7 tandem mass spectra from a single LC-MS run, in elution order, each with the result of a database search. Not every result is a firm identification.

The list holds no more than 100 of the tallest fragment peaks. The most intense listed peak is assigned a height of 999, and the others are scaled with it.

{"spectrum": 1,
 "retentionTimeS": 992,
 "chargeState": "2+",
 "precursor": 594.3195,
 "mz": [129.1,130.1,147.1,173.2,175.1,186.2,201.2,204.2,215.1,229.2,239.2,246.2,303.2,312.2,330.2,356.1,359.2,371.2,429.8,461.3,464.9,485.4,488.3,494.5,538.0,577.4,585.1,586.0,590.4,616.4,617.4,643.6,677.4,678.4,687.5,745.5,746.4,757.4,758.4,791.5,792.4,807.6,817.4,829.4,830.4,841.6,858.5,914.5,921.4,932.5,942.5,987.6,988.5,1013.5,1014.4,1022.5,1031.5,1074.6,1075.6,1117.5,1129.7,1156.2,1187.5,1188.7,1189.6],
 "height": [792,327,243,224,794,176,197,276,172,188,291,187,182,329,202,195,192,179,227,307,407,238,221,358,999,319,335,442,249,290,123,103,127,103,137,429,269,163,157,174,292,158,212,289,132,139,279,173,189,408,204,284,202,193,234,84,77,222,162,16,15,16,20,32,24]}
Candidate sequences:
1. VRDNICGALAR | strong
Peak annotations: y1+ (175.1) | y2-NH3+ (229.2) | b2-NH3+ (239.2) | y2+ (246.2) | y3+ (359.2) | b3+ (371.2) | b4+ (485.4) | prec-H2O++ (585.1) | y6+ (590.4) | y8+ (817.4) | b8+ (829.4) | b8+ iso1 (830.4) | y9-H2O+ or a9+ (914.5) | y9+ (932.5) | b9+ (942.5) | b10+ (1013.5)

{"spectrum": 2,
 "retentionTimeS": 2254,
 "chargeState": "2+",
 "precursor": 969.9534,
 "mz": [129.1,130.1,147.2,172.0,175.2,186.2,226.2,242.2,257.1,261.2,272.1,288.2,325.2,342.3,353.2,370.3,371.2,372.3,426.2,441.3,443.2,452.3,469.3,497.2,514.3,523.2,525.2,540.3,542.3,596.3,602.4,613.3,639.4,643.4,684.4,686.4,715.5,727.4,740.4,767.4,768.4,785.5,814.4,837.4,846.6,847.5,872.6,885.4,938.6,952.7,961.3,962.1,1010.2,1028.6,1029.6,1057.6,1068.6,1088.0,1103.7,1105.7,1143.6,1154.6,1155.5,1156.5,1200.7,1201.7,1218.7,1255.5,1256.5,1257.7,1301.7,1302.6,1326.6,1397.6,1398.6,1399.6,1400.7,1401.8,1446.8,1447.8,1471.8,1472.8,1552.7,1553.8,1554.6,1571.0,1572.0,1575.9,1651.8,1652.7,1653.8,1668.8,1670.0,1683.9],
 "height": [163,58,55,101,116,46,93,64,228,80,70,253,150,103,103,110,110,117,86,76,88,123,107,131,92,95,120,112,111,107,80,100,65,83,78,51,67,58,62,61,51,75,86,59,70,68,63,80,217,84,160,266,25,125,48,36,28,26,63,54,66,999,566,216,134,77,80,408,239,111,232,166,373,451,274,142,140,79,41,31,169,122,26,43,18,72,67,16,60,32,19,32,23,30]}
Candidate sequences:
1. GNVDGVAATPTAASASCQYR | strong
Peak annotations: b2+ (172.0) | y1+ (175.2) | b5-NH3+ (426.2) | b5+ (443.2) | a6+ (514.3) | b6-NH3+ (525.2) | b6+ (542.3) | b7-NH3+ (596.3) | b7+ (613.3) | b8+ (684.4) | y6+ (727.4) | b9-H2O+ (767.4) | b9+ (785.5) | y7+ (814.4) | y8+ (885.4) | y10+ (1057.6) | y11+ (1154.6) | y11+ iso1 (1155.5) | y12+ (1255.5) | y12+ iso1 (1256.5) | y13+ (1326.6) | y14+ (1397.6) | y14+ iso1 (1398.6) | y16+ (1553.8) | y16+ iso1 (1554.6) | y17-NH3+ (1651.8) | y17-NH3+ iso1 (1652.7) | y17+ (1668.8)

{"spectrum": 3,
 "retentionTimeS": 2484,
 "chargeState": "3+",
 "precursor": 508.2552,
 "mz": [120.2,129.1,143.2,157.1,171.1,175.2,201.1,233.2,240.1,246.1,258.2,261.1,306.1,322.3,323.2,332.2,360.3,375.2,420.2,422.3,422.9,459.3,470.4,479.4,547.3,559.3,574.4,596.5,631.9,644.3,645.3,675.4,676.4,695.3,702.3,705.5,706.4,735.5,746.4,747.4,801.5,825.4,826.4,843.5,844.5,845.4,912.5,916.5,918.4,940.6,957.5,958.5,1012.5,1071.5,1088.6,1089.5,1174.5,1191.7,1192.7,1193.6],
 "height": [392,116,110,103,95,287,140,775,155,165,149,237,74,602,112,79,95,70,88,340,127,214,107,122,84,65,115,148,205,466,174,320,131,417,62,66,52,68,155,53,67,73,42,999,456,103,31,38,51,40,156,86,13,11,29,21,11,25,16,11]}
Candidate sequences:
1. LFACMNPATDVGKR | strong
Peak annotations: F immonium (120.2) | y1-H2O+ (157.1) | y1+ (175.2) | a2+ (233.2) | b2+ (261.1) | b3+ (332.2) | y3+ (360.3) | y8++ (422.3) | y4+ (459.3) | y9-H2O++ (470.4) | y9++ (479.4) | y5+ (574.4) | y11++ (596.5) | y12++ (631.9) | y6+ (675.4) | y6+ iso1 (676.4) | y13++ (705.5) | y7+ (746.4) | y7+ iso1 (747.4) | y8-H2O+ (825.4) | y8+ (843.5) | y8+ iso1 (844.5) | y9-NH3+ (940.6) | y9+ (957.5) | y9+ iso1 (958.5) | y10+ (1088.6) | y10+ iso1 (1089.5) | y11+ (1191.7) | y11+ iso1 (1192.7)

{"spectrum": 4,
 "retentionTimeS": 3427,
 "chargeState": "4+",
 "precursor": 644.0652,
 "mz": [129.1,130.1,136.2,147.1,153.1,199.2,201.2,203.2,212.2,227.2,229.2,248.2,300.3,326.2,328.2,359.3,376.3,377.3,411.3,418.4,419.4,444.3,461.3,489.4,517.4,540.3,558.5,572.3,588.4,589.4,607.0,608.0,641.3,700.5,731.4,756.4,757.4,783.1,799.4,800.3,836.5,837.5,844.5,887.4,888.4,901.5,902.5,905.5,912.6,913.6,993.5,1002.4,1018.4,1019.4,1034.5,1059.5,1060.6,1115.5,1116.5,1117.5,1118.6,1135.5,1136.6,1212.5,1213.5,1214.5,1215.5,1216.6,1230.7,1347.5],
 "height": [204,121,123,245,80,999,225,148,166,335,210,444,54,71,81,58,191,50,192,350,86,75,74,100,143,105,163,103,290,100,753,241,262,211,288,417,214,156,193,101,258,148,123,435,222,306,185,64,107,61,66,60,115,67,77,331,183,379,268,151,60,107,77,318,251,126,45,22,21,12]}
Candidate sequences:
1. ICAVGITKLLTECPPM[+15.9949]MDTEYTK | moderate
2. ICAVGITKLLTECP[+15.9949]PMMDTEYTK | very weak
3. ICAVGITKLLTECPPMM[+15.9949]DTEYTK | very weak
Peak annotations for the leading candidate: y1-H2O+ (129.1) | Y immonium (136.2) | y1+ (147.1) | b2-H2O+ (199.2) | y2+ (248.2) | a4+ (359.3) | y3+ (411.3) | y4+ (540.3) | y5+ (641.3) | y6+ (756.4) | y6+ iso1 (757.4) | y7+ (887.4) | y7+ iso1 (888.4) | y8+ (1034.5) | y22++ (1230.7)

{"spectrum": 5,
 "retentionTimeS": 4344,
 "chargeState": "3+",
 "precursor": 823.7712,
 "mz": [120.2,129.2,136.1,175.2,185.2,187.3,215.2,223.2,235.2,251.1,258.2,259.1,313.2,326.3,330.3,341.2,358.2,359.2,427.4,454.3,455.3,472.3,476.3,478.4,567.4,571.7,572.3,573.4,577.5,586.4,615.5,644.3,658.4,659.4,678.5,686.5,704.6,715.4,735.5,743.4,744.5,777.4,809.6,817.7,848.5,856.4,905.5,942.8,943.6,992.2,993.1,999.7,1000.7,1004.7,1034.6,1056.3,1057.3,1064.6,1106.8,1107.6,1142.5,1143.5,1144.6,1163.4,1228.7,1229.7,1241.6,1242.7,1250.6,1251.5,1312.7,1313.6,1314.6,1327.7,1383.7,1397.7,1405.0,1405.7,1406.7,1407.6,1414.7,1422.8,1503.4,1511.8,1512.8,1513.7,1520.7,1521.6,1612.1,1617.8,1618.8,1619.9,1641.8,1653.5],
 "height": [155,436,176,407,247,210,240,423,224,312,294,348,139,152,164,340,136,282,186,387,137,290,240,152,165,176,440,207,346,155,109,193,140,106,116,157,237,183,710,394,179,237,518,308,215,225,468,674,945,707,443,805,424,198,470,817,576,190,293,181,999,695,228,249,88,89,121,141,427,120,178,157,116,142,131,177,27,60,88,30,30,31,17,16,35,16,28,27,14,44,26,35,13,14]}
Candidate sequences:
1. SGLTLLGPLPHAAVPCSGPEPTAQR | strong
Peak annotations: y1+ (175.2) | b3+ (258.2) | b4-H2O+ (341.2) | b4+ (359.2) | b5-H2O+ (454.3) | b5-H2O+ iso1 (455.3) | b5+ (472.3) | b6-H2O+ (567.4) | y5+ (572.3) | y5+ iso1 (573.4) | y16++ (809.6) | prec-H2O+++ (817.7) | y19++ (942.8) | y20++ (999.7) | y21++ (1056.3) | y22++ (1106.8) | y11+ (1142.5) | y11+ iso1 (1143.5) | y23++ (1163.4) | b13+ (1228.7) | y12+ (1241.6) | y13+ (1312.7) | y13+ iso1 (1313.6) | b14+ (1327.7) | y14+ (1383.7) | y15+ (1520.7) | y15+ iso1 (1521.6) | y16+ (1617.8) | y16+ iso1 (1618.8)

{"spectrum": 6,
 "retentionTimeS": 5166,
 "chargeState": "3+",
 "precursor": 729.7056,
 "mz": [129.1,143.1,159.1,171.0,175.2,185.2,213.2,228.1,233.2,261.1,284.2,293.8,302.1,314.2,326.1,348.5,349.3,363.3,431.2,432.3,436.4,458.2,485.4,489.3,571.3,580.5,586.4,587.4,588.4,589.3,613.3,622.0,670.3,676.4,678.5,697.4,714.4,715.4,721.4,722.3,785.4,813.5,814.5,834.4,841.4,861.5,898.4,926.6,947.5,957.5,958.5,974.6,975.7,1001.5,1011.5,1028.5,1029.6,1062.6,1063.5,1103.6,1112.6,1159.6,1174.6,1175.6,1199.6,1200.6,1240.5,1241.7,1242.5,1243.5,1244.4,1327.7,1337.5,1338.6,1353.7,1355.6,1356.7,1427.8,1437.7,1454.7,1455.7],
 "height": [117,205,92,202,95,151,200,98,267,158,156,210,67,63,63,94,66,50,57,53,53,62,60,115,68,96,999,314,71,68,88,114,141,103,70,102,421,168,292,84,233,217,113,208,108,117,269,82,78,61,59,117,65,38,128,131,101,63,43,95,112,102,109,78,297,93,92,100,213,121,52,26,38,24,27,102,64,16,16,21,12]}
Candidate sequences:
1. GLDWVKEEAPDILCLQETK | strong
Peak annotations: y1-H2O+ (129.1) | a2+ (143.1) | W immonium (159.1) | b2+ (171.0) | b5+ (571.3) | y10++ (580.5) | y6+ (721.4) | y6+ iso1 (722.3) | b14++ (785.4) | y7+ (834.4) | y8+ (947.5) | b8+ (957.5) | b9+ (1028.5) | b9+ iso1 (1029.6) | y9+ (1062.6) | y9+ iso1 (1063.5) | y10+ (1159.6) | b11+ (1240.5) | b12+ (1353.7)

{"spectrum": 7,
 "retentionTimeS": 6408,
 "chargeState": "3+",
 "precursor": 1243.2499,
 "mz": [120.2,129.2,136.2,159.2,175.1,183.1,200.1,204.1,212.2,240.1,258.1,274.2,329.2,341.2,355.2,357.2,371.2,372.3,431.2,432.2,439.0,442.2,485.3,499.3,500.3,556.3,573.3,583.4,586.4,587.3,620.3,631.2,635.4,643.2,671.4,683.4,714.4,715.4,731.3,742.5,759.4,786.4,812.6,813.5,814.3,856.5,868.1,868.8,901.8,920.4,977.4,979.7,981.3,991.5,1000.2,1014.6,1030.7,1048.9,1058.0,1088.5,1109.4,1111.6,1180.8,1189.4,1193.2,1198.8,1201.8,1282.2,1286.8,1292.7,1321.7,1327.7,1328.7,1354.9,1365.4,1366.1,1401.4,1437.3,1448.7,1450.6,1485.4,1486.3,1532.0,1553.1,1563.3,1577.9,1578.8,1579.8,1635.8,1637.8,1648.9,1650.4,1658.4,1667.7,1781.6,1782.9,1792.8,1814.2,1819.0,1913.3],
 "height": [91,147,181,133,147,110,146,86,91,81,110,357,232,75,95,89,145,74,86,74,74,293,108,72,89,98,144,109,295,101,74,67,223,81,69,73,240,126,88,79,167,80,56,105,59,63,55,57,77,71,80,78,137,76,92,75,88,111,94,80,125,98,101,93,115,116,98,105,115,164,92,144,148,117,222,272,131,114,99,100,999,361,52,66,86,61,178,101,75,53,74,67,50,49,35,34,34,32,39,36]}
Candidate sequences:
1. AQELMWPAAPVACSCSPTHVTVYSEYGVDVFDVR | strong
Peak annotations: Y immonium (136.2) | W immonium (159.2) | y1+ (175.1) | b2-NH3+ (183.1) | b2+ (200.1) | y2+ (274.2) | b3+ (329.2) | y3-H2O+ (371.2) | b4+ (442.2) | b5-NH3+ (556.3) | b5+ (573.3) | y5+ (635.4) | y11++ (643.2) | b6+ (759.4) | b7+ (856.5) | y21++ (1180.8) | y25++ (1366.1) | y26++ (1401.4) | y12+ (1448.7) | y28++ (1485.4) | y14+ (1648.9)

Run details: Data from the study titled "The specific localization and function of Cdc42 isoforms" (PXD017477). The biological material was derived from Homo sapiens. Sample conditions: strain: HEK; material: cell lysate; extract: GFP-Trap immunoprecipitation, on-bead trypsin/LysC digest; time: 2 days after transfection. Protein digestion was performed with trypsin. Instrument = Orbitrap Fusion; fragmentation = HCD. Fragment m/z values are accurate only to about 0.5.